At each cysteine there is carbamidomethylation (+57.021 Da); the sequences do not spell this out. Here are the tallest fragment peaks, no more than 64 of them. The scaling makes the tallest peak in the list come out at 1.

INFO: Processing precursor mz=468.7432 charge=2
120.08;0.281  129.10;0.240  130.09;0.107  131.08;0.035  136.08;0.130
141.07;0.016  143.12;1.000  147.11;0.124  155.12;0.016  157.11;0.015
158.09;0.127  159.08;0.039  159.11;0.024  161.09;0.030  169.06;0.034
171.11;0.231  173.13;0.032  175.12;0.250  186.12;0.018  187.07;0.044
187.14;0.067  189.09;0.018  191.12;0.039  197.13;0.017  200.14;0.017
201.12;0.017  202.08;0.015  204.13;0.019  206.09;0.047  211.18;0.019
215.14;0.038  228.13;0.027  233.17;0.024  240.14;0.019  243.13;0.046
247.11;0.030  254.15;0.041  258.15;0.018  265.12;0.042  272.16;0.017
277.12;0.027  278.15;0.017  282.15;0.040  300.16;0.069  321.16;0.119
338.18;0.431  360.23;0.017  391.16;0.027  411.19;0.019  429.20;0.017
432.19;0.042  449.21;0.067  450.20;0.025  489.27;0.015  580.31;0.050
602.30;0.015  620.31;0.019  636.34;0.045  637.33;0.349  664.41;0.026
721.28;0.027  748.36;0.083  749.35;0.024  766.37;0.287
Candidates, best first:
1. GLEGLEYR	near certain
PTMs: none; Monoisotopic mass: 935.4712 Da; Error: +0.6 ppm; Bond coverage: 5 of 7; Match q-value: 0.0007; Source protein: Pyruvate-ferredoxin oxidoreductase (TDE_2198, Q73KL9); Species: Treponema denticola; Order not shown by the fragments: G1-L2, L5-E6
Ion assignments: {"Imm-Y": 136.08, "a2": 143.12, "y1-H2O": 157.11, "y1-NH3": 158.09, "EG-CO internal": 159.08, "EG-H2O internal": 169.06, "b2": 171.11, "y1": 175.12, "EG internal": 187.07, "LE-CO internal": 215.14, "LE internal": 243.13, "a3": 272.16, "b3-H2O": 282.15, "b3": 300.16, "y2-NH3": 321.16, "y2": 338.18, "EGLE internal": 429.20, "y3-H2O": 449.21, "y3-NH3": 450.20, "y4": 580.31, "y5": 637.33, "y6-H2O": 748.36, "y6-NH3": 749.35, "y6": 766.37}

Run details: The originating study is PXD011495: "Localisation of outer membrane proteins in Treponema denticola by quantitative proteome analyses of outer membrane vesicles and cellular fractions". The biological source of the sample is Treponema denticola ATCC 35405. Experimental condition: strain: ATCC 35405. The digestion used trypsin. The fragmentation method was HCD, and the measurements were made on Q Exactive.